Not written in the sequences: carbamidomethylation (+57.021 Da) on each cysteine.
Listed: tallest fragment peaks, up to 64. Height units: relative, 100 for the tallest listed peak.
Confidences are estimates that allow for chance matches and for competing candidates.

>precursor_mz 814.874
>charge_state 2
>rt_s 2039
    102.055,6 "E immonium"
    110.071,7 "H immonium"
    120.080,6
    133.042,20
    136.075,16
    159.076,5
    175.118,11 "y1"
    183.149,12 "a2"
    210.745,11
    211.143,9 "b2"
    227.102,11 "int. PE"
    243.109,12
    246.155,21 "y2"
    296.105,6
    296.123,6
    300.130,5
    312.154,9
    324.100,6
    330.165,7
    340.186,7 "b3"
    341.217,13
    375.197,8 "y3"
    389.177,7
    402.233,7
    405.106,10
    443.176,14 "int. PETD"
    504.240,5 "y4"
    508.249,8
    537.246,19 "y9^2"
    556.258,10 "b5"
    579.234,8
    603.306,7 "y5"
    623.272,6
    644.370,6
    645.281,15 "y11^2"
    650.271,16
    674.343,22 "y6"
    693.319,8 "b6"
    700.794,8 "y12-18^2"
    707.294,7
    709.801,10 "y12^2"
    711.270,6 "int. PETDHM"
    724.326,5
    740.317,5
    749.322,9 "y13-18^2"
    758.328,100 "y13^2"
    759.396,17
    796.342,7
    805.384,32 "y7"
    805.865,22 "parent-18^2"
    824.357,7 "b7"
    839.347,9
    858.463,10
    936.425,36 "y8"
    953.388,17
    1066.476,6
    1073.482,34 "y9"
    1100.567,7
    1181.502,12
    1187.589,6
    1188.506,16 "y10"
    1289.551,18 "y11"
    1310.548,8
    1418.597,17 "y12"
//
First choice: LPETDHMMAVEEAR - 99%
Modified residues: none
Elemental formula: C67H109N19O24S2
Intensity explained: 62%
Cleavages seen: 13 of 13
From protein: Reticulocalbin-3 (LOC116294961, A0A6P8HQ76)
Precursor neutral mass: 1627.733 Da
Specificity: one end was not made by the enzyme

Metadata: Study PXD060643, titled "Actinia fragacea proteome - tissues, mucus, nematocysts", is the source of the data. Sample from Actinia fragacea. Proteolysis was carried out with trypsin. Tandem mass spectra were obtained on Q Exactive HF.